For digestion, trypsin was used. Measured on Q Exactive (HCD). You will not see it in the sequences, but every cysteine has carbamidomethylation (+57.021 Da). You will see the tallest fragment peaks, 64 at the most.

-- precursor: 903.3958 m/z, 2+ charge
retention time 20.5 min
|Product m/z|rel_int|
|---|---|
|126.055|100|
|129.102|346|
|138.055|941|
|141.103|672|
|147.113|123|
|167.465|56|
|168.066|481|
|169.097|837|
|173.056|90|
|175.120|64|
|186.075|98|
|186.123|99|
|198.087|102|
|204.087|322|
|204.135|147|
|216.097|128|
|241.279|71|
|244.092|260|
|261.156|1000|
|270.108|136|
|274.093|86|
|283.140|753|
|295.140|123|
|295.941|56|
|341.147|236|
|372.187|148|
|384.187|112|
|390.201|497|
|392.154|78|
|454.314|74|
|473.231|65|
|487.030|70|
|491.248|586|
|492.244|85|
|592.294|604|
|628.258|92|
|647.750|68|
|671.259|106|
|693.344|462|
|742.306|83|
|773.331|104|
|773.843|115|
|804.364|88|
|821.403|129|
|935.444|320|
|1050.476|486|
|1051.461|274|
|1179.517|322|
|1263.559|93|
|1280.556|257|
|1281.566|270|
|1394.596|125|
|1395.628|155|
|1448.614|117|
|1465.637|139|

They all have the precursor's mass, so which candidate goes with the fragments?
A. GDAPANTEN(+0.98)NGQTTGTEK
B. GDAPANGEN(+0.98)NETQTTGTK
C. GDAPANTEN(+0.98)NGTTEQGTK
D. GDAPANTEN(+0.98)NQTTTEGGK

(D)

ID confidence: 0.95
Identified fragments: 261.156 (y3+), 169.097 (internal-AP), 283.140 (internal-PAN), 141.103 (internal-AP-CO), 592.294 (y6+), 491.248 (y5+), 390.201 (y4+), 1050.476 (y10+), 693.344 (y7+), 129.102 (y1-H2O+), 1179.517 (y11+), 935.444 (y9+), 1281.566 (y12+ iso1), 244.092 (b3+), 1280.556 (y12+), 341.147 (b4+), 372.187 (y4-H2O+), 204.135 (y2+), 1465.637 (y14+), 821.403 (y8+), 216.097 (a3+), 1394.596 (y13+), 147.113 (y1+), 1448.614 (y14-NH3+), 384.187 (internal-PANT), 773.331 (y15-NH3++), 186.123 (y2-H2O+), 628.258 (internal-PANTEN(+0.98)), 173.056 (b2+), 804.364 (y8-NH3+), 473.231 (y5-H2O+)